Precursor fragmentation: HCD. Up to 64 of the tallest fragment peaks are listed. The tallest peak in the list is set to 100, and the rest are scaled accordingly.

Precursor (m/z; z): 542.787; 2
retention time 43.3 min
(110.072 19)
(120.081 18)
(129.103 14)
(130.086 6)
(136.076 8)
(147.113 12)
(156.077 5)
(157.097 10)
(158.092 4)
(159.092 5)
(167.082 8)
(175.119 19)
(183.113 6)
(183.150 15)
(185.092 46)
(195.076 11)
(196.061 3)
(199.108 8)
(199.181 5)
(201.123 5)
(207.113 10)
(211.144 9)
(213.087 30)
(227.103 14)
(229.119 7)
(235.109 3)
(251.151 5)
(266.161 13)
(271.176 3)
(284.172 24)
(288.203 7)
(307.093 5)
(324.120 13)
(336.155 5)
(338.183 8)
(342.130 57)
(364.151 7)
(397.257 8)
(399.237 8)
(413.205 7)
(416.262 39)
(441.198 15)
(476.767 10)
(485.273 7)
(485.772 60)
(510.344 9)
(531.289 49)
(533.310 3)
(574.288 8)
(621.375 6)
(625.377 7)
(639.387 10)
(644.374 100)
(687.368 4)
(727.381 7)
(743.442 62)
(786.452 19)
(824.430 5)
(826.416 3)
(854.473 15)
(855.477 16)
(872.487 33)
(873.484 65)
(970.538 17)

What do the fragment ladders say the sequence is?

At charge 2+, a precursor m/z of 542.787 gives a neutral mass of 1083.559 Da.

The y-ion series, read from the C-terminus, with a start of 19.018 (water plus a proton):
y1 175.119: +156.101 = R
y2 288.203: +113.084 = L/I
y3 416.262: +128.059 = Q
y4 531.289: +115.027 = D
y5 644.374: +113.085 = L/I
y6 743.442: +99.068 = V
y7 872.487: +129.045 = E
From the final y ion to the full peptide (MH+): 212.08 = perhaps D + P (order unknown)

The b-ion series, read from the N-terminus, with a start of 1.007 (one proton):
b2 213.087: +212.080 = perhaps D + P (order unknown)
b3 342.130: +129.043 = E
b4 441.198: +99.068 = V

Result: <212.080>EVLDQLR, incomplete where a mass is shown. I and L are not distinguished.

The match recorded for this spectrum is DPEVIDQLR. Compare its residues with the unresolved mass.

- DP: calculated 212.080, observed 212.080
Peptide mass: 1083.556 Da (calculated).

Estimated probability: 0.99
Peaks accounted for: [(158.092, "y1-NH3"), (175.119, "y1"), (185.092, "a2"), (195.076, "b2-H2O"), (199.108, "int PE-CO"), (201.123, "int EV-CO"), (213.087, "b2"), (227.103, "int PE"), (229.119, "int EV"), (271.176, "y2-NH3"), (288.203, "y2"), (324.120, "b3-H2O"), (342.130, "b3"), (399.237, "y3-NH3"), (413.205, "a4"), (416.262, "y3"), (441.198, "b4"), (485.273, "y8++"), (531.289, "y4"), (644.374, "y5"), (743.442, "y6"), (854.473, "y7-H2O"), (855.477, "y7-H2O iso1"), (872.487, "y7")]